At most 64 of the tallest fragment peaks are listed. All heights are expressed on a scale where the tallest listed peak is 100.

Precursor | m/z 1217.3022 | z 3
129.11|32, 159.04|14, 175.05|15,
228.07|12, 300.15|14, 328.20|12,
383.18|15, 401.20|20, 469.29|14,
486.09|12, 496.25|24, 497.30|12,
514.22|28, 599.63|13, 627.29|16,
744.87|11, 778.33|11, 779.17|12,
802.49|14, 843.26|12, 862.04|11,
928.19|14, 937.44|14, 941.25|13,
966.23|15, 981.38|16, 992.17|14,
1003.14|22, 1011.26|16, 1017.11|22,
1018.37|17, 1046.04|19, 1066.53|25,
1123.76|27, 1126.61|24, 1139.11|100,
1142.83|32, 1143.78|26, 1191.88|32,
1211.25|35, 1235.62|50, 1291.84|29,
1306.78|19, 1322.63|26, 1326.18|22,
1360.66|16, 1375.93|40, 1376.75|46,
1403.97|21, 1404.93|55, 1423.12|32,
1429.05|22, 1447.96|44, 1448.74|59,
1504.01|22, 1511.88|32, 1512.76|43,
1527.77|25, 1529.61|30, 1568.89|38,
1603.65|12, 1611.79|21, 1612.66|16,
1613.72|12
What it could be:
- ALDTLIQSGPALSHLVSQTAAQVGRPQAPMGSYQR isolated at M+1 [0.70]
- ALDTLIQ[+0.9840]SGPALSHLVSQTAAQVGRPQAPMGSYQR [0.15]
Protein: Nuclear receptor coactivator 5 (Ncoa5, Q91W39)
Taxon: Mus musculus
Neutral mass: 3648.885 Da (M+1 peak)
What each peak is for the first candidate:
129.11|32 ?, 159.04|14 ?, 175.05|15 y1,
228.07|12 ?, 300.15|14 b3, 328.20|12 ?,
383.18|15 b4-H2O, 401.20|20 b4, 469.29|14 ?,
486.09|12 ?, 496.25|24 b5-H2O, 497.30|12 ?,
514.22|28 b5, 599.63|13 ?, 627.29|16 b6,
744.87|11 ?, 778.33|11 ?, 779.17|12 ?,
802.49|14 ?, 843.26|12 ?, 862.04|11 ?,
928.19|14 ?, 937.44|14 ?, 941.25|13 ?,
966.23|15 ?, 981.38|16 ?, 992.17|14 ?,
1003.14|22 ?, 1011.26|16 ?, 1017.11|22 y19^2,
1018.37|17 ?, 1046.04|19 y30^3, 1066.53|25 y20^2,
1123.76|27 ?, 1126.61|24 ?, 1139.11|100 ?,
1142.83|32 b23-H2O^2, 1143.78|26 ?, 1191.88|32 y22^2,
1211.25|35 precursor-H2O^3, 1235.62|50 y23^2, 1291.84|29 y24^2,
1306.78|19 b26^2, 1322.63|26 ?, 1326.18|22 ?,
1360.66|16 ?, 1375.93|40 y26^2, 1376.75|46 ?,
1403.97|21 ?, 1404.93|55 ?, 1423.12|32 ?,
1429.05|22 ?, 1447.96|44 y28^2, 1448.74|59 ?,
1504.01|22 ?, 1511.88|32 y29^2, 1512.76|43 ?,
1527.77|25 ?, 1529.61|30 ?, 1568.89|38 ?,
1603.65|12 ?, 1611.79|21 ?, 1612.66|16 ?,
1613.72|12 ?

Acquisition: Enzyme: trypsin. Spectra were acquired by HCD fragmentation; the instrument was Orbitrap Fusion. MS2 resolution: low (0.5 m/z tolerance).